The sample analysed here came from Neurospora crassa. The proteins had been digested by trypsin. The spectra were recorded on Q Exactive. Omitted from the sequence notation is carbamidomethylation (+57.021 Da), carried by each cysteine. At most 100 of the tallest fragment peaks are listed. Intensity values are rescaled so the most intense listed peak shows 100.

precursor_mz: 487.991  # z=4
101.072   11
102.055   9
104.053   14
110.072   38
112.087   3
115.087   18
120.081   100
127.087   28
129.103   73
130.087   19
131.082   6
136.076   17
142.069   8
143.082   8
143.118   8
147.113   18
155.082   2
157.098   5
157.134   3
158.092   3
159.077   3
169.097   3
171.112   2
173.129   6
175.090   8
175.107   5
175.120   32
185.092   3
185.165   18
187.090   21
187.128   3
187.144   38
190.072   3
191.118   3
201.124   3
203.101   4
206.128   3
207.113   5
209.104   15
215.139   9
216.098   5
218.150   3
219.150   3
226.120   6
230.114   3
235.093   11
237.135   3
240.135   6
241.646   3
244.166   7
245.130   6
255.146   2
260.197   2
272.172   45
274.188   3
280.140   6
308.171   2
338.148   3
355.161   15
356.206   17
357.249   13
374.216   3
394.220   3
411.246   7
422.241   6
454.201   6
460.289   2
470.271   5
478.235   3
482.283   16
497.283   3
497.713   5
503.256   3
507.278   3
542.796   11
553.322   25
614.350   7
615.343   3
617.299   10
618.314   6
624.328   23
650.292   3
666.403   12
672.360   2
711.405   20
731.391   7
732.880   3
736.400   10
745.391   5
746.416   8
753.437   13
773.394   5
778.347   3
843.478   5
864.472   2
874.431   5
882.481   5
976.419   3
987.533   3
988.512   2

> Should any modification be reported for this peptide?
No, there is none to report.

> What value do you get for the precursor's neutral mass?
1947.935 Da; that is (m/z − 1.00728) times 4.

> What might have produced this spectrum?
1) AAFPAEHAGSQESLAAHVR: fairly high

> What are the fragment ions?
120.081 → immonium F
110.072 → immonium H
175.120 → y1
553.322 → y5
115.087 → a2
482.283 → y4
753.437 → y7
666.403 → y6
101.072 → immonium Q
102.055 → immonium E
143.082 → b2
411.246 → y3
280.140 → internal AAH
882.481 → y8
216.098 → internal AGS
338.148 → internal AEH
112.087 → immonium R-NH3
241.646 → y4^2
206.128 → y3^2
158.092 → y1-NH3
274.188 → y2
394.220 → y3-NH3
308.171 → internal AHV
864.472 → y8-H2O

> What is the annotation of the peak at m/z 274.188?
Ion: y2. m/z: 274.188. Corresponds to the last 2 residues (VR), charge 1+.

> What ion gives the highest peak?
m/z 120.081 is due to immonium F, that is, the immonium ion of phenylalanine.

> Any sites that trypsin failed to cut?
No missed cleavages.

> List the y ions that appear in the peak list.
y1, y2, y3, y4, y5, y6, y7 and y8.